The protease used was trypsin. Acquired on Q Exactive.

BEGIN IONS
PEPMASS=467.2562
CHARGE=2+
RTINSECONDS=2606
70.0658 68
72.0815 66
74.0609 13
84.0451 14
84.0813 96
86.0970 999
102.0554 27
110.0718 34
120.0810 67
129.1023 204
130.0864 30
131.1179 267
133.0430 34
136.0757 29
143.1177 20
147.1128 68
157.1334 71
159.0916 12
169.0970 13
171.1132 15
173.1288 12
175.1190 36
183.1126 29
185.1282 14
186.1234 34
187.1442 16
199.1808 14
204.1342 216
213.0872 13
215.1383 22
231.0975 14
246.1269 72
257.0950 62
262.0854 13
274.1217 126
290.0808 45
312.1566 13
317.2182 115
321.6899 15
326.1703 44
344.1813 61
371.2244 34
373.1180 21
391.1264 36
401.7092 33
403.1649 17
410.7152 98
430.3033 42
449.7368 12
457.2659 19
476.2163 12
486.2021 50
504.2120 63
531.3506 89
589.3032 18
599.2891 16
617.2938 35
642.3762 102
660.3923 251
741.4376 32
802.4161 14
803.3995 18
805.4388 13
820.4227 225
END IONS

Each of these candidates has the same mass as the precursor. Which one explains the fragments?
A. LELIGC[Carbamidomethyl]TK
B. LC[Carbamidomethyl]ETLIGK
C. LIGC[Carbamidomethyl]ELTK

Pick B, LC[Carbamidomethyl]ETLIGK. For the b and y ions, the match counts are 3 for A, 12 for B and 3 for C.

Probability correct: 99%
Annotation:
mz,ion
147.1128,y1 +K
204.1342,y2 +G
317.2182,y3 +I
430.3033,y4 +L
531.3506,y5 +T
660.3923,y6 +E
820.4227,y7 +C[Carbamidomethyl]
410.7152,y7²⁺
274.1217,b2 +LC[Carbamidomethyl]
403.1649,b3 +E
504.2120,b4 +T
617.2938,b5 +L
129.1023,y1-H2O
130.0864,y1-NH3
186.1234,y2-H2O
642.3762,y6-H2O
802.4161,y7-H2O
803.3995,y7-NH3
401.7092,y7-H2O²⁺
486.2021,b4-H2O
599.2891,b5-H2O
246.1269,a2
476.2163,a4
589.3032,a5
143.1177,internal IG-CO
171.1132,internal IG
187.1442,internal TL-CO
213.0872,internal ET-H2O
215.1383,internal TL
231.0975,internal ET
262.0854,internal C[Carbamidomethyl]E-CO
290.0808,internal C[Carbamidomethyl]E
326.1703,internal ETL-H2O
344.1813,internal ETL
373.1180,internal C[Carbamidomethyl]ET-H2O
391.1264,internal C[Carbamidomethyl]ET
457.2659,internal ETLI
74.0609,Imm-T
84.0451,Imm-E-H2O
84.0813,Imm-K-NH3
86.0970,Imm-L/I
102.0554,Imm-E
133.0430,Imm-C(cam)